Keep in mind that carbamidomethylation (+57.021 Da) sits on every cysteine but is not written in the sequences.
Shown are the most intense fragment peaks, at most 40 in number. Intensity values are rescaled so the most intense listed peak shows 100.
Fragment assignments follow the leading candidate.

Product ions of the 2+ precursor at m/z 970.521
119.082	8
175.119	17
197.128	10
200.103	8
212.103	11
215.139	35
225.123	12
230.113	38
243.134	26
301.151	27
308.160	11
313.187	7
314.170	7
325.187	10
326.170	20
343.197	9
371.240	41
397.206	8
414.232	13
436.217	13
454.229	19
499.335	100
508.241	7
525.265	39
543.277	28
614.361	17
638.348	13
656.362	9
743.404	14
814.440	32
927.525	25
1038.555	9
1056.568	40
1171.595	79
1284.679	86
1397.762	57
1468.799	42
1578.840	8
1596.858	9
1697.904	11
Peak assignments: y1 = 175.119 | y3 = 371.240 | y4 = 499.335 | y5 = 614.361 | y6 = 743.404 | y7 = 814.440 | y8 = 927.525 | y9 = 1056.568 | y10 = 1171.595 | y11 = 1284.679 | y12 = 1397.762 | y13 = 1468.799 | y14 = 1596.858 | y15 = 1697.904 | b2 = 243.134 | b5 = 543.277 | b6 = 656.362 | y9-H2O = 1038.555 | y14-H2O = 1578.840 | b2-H2O = 225.123 | b3-H2O = 326.170 | b4-H2O = 454.229 | b5-H2O = 525.265 | b6-H2O = 638.348 | a2 = 215.139 | int. PV = 197.128 | int. QA = 200.103 | int. TQ-H2O = 212.103 | int. TQ = 230.113 | int. TQA = 301.151 | int. QAL = 313.187 | int. ELA = 314.170 | int. LTQ-H2O = 325.187 | int. LTQ = 343.197 | int. LTQA = 414.232
Peptide: ELTQALLDELAEDKPVR
Certainty: 99%
Intensity explained: 95%; Bond coverage: 14 of 16; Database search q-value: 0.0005; Precursor neutral mass: 1939.027 Da; Order not shown by the fragments: E1-L2, P15-V16

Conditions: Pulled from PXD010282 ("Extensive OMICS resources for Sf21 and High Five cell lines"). The study's record names Spodoptera frugiperda and Trichoplusia ni. Sample details: strain: Sf21; material: cells; extract: tryptic peptides, high pH reversed-phase prefractionated; method: MaxQuant Andromeda peak list, HCD FTMS. Digested with trypsin. Note that fragments of known charge are reported as if singly charged.